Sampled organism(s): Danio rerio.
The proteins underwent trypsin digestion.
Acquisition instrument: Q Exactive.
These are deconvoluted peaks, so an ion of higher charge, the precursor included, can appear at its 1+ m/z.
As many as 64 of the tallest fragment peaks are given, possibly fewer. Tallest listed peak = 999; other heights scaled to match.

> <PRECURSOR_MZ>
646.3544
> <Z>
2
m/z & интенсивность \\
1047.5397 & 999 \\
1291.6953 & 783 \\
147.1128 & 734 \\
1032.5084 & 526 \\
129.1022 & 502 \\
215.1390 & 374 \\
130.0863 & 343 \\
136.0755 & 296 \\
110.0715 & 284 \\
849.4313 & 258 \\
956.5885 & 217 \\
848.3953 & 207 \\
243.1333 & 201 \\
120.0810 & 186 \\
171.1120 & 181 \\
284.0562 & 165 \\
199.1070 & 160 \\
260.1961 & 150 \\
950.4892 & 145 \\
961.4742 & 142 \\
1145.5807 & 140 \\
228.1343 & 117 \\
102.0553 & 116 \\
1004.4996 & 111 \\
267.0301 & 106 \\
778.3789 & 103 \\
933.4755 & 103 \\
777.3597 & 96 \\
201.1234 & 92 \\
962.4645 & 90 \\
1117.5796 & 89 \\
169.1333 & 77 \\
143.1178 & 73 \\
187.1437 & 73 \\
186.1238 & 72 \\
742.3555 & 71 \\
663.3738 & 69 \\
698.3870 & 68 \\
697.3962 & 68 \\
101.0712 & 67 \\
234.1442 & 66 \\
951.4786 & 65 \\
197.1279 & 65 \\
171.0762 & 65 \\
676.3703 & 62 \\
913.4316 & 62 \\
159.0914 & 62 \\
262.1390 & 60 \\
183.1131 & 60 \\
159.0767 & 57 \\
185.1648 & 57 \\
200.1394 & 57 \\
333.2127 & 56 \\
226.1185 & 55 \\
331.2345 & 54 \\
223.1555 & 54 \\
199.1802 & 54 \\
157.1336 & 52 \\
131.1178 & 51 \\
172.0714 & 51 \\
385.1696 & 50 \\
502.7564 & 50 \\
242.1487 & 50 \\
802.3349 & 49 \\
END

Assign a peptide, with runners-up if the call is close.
{"GYDLRGDAIAIK": "99%"}

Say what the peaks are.
| m/z | ion |
|---|---|
| 147.1128 | y1 |
| 260.1961 | y2 |
| 331.2345 | y3 |
| 956.5885 | y9 |
| 777.3597 | b7 |
| 848.3953 | b8 |
| 961.4742 | b9 |
| 1032.5084 | b10 |
| 1145.5807 | b11 |
| 129.1022 | y1-18 |
| 130.0863 | y1-17 |
| 933.4755 | a9 |
| 1291.6953 | prec |
| 136.0755 | Y immonium |